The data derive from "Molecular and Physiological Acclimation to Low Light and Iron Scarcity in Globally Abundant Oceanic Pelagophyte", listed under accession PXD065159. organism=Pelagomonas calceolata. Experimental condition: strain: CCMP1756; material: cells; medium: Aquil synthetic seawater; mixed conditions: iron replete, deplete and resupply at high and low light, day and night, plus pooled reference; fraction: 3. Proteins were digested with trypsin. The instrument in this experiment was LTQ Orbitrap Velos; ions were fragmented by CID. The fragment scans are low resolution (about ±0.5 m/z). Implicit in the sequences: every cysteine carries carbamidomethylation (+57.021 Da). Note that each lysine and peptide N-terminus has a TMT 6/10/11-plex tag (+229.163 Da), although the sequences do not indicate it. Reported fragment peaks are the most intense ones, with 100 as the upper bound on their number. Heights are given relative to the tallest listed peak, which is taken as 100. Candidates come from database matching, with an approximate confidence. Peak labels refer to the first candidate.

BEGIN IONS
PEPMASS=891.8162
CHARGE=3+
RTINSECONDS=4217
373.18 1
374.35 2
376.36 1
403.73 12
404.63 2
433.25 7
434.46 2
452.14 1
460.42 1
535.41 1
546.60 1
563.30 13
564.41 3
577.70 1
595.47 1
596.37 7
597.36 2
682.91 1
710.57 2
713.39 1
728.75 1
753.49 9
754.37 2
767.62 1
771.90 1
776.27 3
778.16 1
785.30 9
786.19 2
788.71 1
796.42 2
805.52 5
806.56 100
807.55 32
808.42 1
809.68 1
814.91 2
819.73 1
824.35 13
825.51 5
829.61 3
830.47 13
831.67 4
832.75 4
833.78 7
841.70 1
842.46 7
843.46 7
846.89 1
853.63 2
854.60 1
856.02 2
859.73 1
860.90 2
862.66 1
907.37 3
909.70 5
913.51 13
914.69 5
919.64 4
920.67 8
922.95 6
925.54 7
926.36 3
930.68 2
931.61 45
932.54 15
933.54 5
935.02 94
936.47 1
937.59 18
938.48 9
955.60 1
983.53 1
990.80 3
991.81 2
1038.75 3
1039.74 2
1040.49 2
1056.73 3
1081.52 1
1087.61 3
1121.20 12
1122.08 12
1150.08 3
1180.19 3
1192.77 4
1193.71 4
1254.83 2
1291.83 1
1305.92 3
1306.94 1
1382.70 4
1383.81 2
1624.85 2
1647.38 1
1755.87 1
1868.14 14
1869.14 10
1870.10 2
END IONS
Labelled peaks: 403.73 is y5++ | 433.25 is y2 | 563.30 is b3 | 564.41 is b3 isotope | 596.37 is y3 | 597.36 is y3 isotope | 785.30 is b12++ | 806.56 is y5 | 807.55 is y5 isotope | 830.47 is b6 | 831.67 is b6 isotope | 842.46 is b13++ | 913.51 is b7-H2O or y14-H2O++ | 919.64 is y6 | 925.54 is b15-H2O++ | 931.61 is b7 | 932.54 is b7 isotope | 990.80 is y7 | 991.81 is y7 isotope | 1087.61 is y8-H2O | 1382.70 is b11 | 1383.81 is b11 isotope | 1868.14 is b15 | 1869.14 is b15 isotope
Match: GFEPGLTPPEQWDAIPLYGK (99%)
Calculated mass: 2672.4256 Da
Cleavages seen: 10 of 19
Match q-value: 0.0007
Taxon: Pelagomonas calceolata
Residues whose order the peaks leave open: G1-E3, P4-L6, P8-Q11, P16-L17, G19-K20